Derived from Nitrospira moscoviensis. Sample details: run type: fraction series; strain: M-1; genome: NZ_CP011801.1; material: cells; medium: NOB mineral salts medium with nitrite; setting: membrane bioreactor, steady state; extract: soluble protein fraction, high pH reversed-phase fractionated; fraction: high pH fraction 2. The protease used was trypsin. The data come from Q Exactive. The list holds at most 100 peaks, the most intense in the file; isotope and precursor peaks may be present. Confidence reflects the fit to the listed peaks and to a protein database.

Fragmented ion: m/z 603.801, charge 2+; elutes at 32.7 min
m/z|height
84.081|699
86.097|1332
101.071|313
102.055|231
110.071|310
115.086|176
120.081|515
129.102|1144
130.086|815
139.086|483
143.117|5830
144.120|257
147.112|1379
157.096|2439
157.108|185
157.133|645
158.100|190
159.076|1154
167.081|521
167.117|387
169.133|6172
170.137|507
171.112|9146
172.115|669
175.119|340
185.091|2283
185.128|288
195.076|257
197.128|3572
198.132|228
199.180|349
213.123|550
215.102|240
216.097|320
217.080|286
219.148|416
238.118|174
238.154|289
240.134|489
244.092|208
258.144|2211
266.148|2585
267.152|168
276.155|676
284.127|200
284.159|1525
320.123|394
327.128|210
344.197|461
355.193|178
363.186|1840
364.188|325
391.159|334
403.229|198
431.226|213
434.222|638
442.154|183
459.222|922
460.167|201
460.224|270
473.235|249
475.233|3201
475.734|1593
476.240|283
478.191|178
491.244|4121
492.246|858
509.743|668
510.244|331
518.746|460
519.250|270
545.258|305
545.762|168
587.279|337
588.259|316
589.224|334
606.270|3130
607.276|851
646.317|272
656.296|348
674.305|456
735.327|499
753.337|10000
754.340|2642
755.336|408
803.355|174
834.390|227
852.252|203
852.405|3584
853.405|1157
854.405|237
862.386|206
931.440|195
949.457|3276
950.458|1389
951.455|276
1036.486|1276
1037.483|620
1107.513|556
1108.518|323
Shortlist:
1. VASPVFDGASEK	0.99
Molecular formula: C53H83N13O19
Share of listed intensity explained: 89%
Cleavages seen: 10 of 11
Protein match: DNA-directed RNA polymerase subunit beta (rpoB, A0A0K2GAJ6)
Position in protein: 1156-1167
Taxon: Nitrospira moscoviensis
Order taken from the database: V1-A2
Ions assigned: 753.337: y(7)+, 171.112: b(2)+, 169.133: internal PV-CO, 143.117: a(2)+, 491.244: y(5)+, 852.405: y(8)+, 197.128: internal PV, 949.457: y(9)+, 475.233: y(9)++, 606.270: y(6)+, 754.340: y(7)+ M+1, 266.148: internal SPV-H2O, 157.096: internal SP-CO, 185.091: internal SP, 258.144: b(3)+, 363.186: y(3)+, 475.734: y(9)++ M+1, 284.159: internal SPV, 950.458: y(9)+ M+1, 147.112: y(1)+, 1036.486: y(10)+, 853.405: y(8)+ M+1, 159.076: internal AS, 129.102: y(1)-H2O+, 459.222: internal PVFD, 492.246: y(5)+ M+1, 607.276: y(6)+ M+1, 130.086: y(1)-NH3+, 84.081: K-NH3 immonium, 276.155: y(2)+, 172.115: b(2)+ M+1, 509.743: y(10)-H2O++, 434.222: y(4)+, 1037.483: y(10)+ M+1, 167.081: internal SP-H2O, 120.081: F immonium, 170.137: internal PV-CO M+1, 735.327: y(7)-H2O+, 240.134: b(3)-H2O+, 344.197: internal PVF, 518.746: y(10)++, 320.123: internal FDG, 587.279: internal PVFDGA, 391.159: internal FDGA, 510.244: y(10)-H2O++ M+1, 364.188: y(3)+ M+1, 216.097: internal GAS, 588.259: y(6)-H2O+, 545.258: y(11)-H2O++, 217.080: internal SE, 476.240: y(9)++ M+2, 951.455: y(9)+ M+2, 519.250: y(10)++ M+1, 460.224: internal PVFD M+1, 144.120: a(2)+ M+1, 473.235: y(5)-H2O+, 854.405: y(8)+ M+2, 102.055: E immonium, 198.132: internal PV M+1, 834.390: y(8)-H2O+, 431.226: internal SPVF, 244.092: internal DGA, 931.440: b(10)+, 158.100: internal SP-CO M+1, 355.193: b(4)+, 267.152: internal SPV-H2O M+1, 545.762: y(11)-H2O++ M+1